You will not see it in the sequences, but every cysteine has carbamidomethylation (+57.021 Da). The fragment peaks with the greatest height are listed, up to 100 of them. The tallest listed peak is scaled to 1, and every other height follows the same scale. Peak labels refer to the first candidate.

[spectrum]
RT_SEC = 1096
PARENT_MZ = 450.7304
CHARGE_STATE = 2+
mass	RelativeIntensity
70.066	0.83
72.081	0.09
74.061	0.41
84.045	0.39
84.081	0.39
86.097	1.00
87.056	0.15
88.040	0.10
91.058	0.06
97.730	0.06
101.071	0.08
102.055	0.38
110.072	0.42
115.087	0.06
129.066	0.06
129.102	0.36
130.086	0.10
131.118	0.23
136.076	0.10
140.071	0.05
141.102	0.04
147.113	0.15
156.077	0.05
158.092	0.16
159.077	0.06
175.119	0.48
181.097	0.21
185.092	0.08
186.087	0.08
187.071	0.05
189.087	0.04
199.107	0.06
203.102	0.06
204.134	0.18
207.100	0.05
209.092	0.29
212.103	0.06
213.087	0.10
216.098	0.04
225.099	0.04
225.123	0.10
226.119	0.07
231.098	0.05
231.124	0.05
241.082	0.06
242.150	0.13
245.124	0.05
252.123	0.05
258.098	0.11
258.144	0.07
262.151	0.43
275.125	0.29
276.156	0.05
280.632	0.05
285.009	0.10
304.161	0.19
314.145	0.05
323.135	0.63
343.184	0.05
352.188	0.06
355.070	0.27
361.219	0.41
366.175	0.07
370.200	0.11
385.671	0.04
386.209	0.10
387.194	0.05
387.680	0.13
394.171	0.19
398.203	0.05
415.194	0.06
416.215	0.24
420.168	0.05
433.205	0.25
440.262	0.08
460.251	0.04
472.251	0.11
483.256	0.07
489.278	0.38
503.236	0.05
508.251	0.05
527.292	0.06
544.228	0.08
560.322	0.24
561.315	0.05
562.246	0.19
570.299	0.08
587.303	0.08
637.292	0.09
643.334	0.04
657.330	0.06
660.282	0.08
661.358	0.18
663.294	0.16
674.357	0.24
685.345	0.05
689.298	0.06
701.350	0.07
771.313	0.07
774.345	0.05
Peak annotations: 175.119 y1, 262.151 y2, 361.219 y3, 489.278 y4, 674.357 y6, 386.209 y7^2, 158.092 y1-NH3, 245.124 y2-NH3, 472.251 y4-NH3, 657.330 y6-NH3, 209.092 b2-H2O, 323.135 b3-H2O, 394.171 b4-H2O, 102.055 a1, 199.107 a2, 314.145 int. NAQ, 70.066 imm(P), 72.081 imm(V), 84.045 imm(E-H2O), 87.056 imm(N), 101.071 imm(Q)
Top candidate: EPNAQVSR (prob. 0.99)
Modifications: none | Monoisotopic mass: 899.4461 Da | Error: +0.2 ppm | Share of listed intensity explained: 37% | Cleavages seen: 6 of 7 | Protein match: OCIA domain-containing protein 1 (Ociad1, Q9CRD0) | Taxon: Mus musculus | Precursor neutral mass: 899.446 Da | Residues the ladder does not order: N3-A4

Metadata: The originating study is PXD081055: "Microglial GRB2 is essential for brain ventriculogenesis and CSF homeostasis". Organism of origin: Mus musculus. Enzymatic digestion was performed using trypsin. The mass spectrometer used was Q Exactive Plus, with HCD as the fragmentation method.